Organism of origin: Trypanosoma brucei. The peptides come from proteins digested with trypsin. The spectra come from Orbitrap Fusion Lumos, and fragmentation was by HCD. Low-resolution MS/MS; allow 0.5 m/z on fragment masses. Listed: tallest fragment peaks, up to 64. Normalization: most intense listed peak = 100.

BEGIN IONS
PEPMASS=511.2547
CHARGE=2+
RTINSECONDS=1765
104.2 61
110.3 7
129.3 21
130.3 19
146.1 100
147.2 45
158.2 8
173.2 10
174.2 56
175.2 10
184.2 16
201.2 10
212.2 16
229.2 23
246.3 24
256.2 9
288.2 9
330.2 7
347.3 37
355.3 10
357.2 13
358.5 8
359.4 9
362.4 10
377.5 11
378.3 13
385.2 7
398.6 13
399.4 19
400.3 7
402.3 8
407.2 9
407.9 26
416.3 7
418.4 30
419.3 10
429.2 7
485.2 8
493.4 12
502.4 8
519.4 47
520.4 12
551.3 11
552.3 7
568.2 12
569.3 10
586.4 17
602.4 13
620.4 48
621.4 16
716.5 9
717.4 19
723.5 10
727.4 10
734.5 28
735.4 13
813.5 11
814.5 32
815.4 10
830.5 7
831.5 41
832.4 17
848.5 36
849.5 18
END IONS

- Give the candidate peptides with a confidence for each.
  {"[Acetyl]-MNNTTATVK": "high, 99%"}

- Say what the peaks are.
  246.3 y2 +VK | 347.3 y3 +T | 418.4 y4 +A | 519.4 y5 +T | 620.4 y6 +T | 734.5 y7 +N | 848.5 y8 +N | 174.2 b1 +[Acetyl]-M | 288.2 b2 +N | 402.3 b3 +N | 229.2 y2-NH3 | 330.2 y3-NH3 | 602.4 y6-H2O | 716.5 y7-H2O | 717.4 y7-NH3 | 830.5 y8-H2O | 831.5 y8-NH3 | 385.2 b3-NH3 | 485.2 b4-H2O | 586.4 b5-H2O | 146.1 a1 | 502.4 p-H2O++ | 104.2 imm M | 419.3 y4 iso1 | 520.4 y5 iso1 | 621.4 y6 iso1 | 735.4 y7 iso1 | 832.4 y8-NH3 iso1 | 849.5 y8 iso1